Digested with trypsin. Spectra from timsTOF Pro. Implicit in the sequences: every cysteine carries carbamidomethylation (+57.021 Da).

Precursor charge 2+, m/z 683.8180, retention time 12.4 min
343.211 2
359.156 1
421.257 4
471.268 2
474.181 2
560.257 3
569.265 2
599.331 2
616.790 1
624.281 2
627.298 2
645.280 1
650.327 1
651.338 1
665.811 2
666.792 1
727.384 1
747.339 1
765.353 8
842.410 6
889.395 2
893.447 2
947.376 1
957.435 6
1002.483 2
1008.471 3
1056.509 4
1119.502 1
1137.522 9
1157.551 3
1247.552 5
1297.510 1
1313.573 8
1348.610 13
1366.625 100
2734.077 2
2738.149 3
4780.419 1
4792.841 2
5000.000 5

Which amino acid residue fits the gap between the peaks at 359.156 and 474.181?
A residue mass of 115.027, that of aspartate (D), matches the observed gap of 115.025.

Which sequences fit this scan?
TQEDKDNDVFR, near certain

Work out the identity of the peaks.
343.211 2 ?
359.156 1 b3
421.257 4 y3
471.268 2 ?
474.181 2 b4
560.257 3 y9-H2O²⁺
569.265 2 y9²⁺
599.331 2 ?
616.790 1 ?
624.281 2 y10-H2O²⁺
627.298 2 ?
645.280 1 ?
650.327 1 y5
651.338 1 ?
665.811 2 ?
666.792 1 ?
727.384 1 ?
747.339 1 y6-H2O
765.353 8 y6
842.410 6 ?
889.395 2 ?
893.447 2 y7
947.376 1 ?
957.435 6 ?
1002.483 2 ?
1008.471 3 y8
1056.509 4 ?
1119.502 1 y9-H2O
1137.522 9 y9
1157.551 3 ?
1247.552 5 y10-H2O
1297.510 1 ?
1313.573 8 ?
1348.610 13 ?
1366.625 100 prec
2734.077 2 ?
2738.149 3 ?
4780.419 1 ?
4792.841 2 ?
5000.000 5 ?

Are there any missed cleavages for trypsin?
No cut occurred after K5, so the count is 1.

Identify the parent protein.
Eukaryotic translation initiation factor 4 gamma 2 (XAT740_LOCUS14880, A0A814J5U2, Adineta ricciae), residues 59 to 69; number of other genes with the same peptide: 6.